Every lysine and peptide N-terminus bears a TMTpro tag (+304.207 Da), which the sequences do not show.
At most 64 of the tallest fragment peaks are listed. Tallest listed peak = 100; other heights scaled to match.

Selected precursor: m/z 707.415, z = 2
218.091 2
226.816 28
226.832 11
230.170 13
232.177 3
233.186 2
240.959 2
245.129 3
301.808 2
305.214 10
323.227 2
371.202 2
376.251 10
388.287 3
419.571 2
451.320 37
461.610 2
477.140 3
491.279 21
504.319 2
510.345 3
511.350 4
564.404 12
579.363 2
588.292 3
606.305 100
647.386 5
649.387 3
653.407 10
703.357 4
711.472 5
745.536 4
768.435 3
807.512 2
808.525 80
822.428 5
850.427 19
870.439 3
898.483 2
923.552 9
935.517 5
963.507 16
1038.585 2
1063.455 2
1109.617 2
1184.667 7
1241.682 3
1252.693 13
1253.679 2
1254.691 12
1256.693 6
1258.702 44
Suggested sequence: ADDPFIK (prob. 0.99)
PTMs: only the fixed ones; Formula: C53[13C]14H106N10[15N]4O18; Calculated mass: 1412.8161 Da; Intensity explained: 61%; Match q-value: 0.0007; Measured neutral mass: 1412.815 Da
Ions assigned:
245.129: internal-PF
305.214: cleaved tag
376.251: b_1
451.320: y_1
491.279: b_2
564.404: y_2
588.292: b_3-H2O
606.305: b_3
703.357: b_4
711.472: y_3
808.525: y_4
822.428: a_5
850.427: b_5
923.552: y_5
935.517: a_6
963.507: b_6
1038.585: y_6

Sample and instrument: The peptides come from proteins digested with trypsin. MS instrument: Orbitrap Fusion Lumos.